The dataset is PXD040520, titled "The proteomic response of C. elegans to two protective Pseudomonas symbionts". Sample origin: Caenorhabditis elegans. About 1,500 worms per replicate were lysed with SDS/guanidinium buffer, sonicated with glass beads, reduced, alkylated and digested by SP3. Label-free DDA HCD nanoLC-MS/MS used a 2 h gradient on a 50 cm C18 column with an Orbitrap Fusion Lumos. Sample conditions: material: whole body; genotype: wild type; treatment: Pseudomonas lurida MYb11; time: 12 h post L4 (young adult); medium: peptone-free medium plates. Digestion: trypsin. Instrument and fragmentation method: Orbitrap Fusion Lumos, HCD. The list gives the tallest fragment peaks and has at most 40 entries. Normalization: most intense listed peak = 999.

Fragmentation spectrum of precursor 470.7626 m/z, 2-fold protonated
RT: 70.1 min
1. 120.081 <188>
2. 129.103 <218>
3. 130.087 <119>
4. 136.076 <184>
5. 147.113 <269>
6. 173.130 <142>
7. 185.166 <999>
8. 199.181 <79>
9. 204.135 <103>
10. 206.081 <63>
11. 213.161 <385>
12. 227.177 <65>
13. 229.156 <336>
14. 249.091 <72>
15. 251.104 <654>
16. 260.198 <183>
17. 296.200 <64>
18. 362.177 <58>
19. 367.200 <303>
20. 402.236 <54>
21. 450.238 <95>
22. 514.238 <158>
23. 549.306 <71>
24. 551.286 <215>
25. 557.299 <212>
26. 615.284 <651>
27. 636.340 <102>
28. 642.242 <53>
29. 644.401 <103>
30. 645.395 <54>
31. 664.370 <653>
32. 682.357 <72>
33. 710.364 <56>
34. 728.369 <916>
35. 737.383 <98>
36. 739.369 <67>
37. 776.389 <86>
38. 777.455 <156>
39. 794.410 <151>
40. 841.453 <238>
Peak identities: 147.11 (y1 +K); 204.14 (y2 +G); 367.20 (y3 +Y); 514.24 (y4 +M[+15.9949]); 615.28 (y5 +T); 728.37 (y6 +I); 841.45 (y7 +L); 213.16 (b2 +VL); 794.41 (b7); 129.10 (y1-H2O); 130.09 (y1-NH3); 450.24 (y4-CH4SO); 551.29 (y5-CH4SO); 664.37 (y6-CH4SO); 710.36 (y6-H2O); 777.46 (y7-CH4SO); 185.17 (a2); 199.18 (int LI-CO); 227.18 (int LI); 249.09 (int TM[+15.9949]); 362.18 (int ITM[+15.9949]); 136.08 (immonium Y)
Sequence: VLITM[+15.9949]YGK [almost certain, 99%]
Formula: C43H73N9O12S; Precursor mass error: +0.8 ppm; Intensity explained: 70%; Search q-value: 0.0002; Species: Caenorhabditis elegans; Residues the ladder does not order: none